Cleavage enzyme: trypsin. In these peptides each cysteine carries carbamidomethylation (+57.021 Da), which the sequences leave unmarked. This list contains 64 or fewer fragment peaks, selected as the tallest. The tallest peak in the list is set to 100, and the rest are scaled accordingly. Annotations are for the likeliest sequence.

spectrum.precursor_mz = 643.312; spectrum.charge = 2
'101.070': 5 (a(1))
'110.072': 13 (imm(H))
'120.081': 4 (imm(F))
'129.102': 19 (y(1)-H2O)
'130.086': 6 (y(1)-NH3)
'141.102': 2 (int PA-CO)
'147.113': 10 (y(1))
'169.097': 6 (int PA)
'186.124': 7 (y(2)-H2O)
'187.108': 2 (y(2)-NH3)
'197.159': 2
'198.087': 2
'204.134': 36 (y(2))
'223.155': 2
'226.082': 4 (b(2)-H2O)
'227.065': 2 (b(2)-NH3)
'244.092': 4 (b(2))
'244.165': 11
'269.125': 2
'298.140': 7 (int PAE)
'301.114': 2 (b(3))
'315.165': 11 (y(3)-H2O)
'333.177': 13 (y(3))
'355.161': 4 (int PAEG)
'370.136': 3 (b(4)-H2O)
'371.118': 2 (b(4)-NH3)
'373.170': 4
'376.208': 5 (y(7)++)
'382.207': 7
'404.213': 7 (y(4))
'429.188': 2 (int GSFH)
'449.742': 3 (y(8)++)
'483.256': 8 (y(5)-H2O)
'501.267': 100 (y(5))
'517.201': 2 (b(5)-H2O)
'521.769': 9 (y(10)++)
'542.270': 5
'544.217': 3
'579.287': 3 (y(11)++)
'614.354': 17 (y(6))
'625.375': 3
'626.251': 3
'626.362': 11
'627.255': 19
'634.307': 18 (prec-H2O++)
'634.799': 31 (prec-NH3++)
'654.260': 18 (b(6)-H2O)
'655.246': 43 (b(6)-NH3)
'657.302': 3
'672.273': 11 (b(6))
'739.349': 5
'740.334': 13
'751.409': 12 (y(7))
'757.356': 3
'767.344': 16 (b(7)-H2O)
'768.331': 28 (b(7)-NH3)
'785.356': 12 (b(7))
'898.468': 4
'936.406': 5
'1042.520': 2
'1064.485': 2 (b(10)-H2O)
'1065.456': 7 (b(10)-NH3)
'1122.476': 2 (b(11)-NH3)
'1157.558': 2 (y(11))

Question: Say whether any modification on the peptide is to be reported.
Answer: Nope.

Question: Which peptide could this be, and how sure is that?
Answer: QDGSFHIPAEGK
Reliability: 99%
Could also be: none found

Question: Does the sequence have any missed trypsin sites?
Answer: Missed sites: 0.

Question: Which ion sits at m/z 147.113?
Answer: m/z 147.113: y(1), the last residue (K), charge 1+.

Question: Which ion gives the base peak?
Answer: m/z 501.267 is assigned as y(5), that is, the last 5 residues (PAEGK), charge 1+.